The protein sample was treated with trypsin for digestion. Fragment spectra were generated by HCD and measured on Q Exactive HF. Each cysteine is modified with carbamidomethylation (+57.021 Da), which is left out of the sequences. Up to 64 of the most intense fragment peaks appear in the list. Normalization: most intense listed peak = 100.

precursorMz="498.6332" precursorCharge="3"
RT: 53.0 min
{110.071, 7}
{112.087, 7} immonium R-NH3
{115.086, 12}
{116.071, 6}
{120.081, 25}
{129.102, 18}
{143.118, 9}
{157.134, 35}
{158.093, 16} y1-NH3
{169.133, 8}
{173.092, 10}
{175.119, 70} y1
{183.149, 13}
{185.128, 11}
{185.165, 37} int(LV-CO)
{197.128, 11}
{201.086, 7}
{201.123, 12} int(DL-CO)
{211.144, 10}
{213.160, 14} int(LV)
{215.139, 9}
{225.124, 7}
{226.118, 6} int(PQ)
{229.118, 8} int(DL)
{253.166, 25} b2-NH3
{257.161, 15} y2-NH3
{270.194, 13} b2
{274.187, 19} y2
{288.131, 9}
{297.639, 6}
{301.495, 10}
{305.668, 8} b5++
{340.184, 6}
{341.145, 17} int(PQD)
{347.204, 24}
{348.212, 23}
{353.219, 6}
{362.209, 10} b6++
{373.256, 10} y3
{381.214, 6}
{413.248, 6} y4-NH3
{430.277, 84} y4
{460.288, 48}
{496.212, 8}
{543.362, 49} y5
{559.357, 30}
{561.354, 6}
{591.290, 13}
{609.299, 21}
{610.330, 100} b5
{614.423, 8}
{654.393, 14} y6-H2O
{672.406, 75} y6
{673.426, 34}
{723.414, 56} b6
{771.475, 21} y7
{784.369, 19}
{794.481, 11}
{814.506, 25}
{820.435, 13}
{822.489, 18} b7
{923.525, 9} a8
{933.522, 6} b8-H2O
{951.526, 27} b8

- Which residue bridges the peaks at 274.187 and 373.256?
  The gap amounts to 99.069; the matching residue is valine (V) at residue mass 99.068.

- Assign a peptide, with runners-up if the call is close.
  LRPQDLVELGVVR
Conf.: 99%
Alternative assignments: none close

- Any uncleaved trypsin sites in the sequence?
  Zero missed sites.

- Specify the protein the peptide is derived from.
  Acetyl-coenzyme A carboxylase carboxyl transferase subunits beta/alpha (OGH68_10985, A0ABY6I7Z0), residues 440 to 452.

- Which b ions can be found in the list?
  b2, b5, b6, b7 and b8.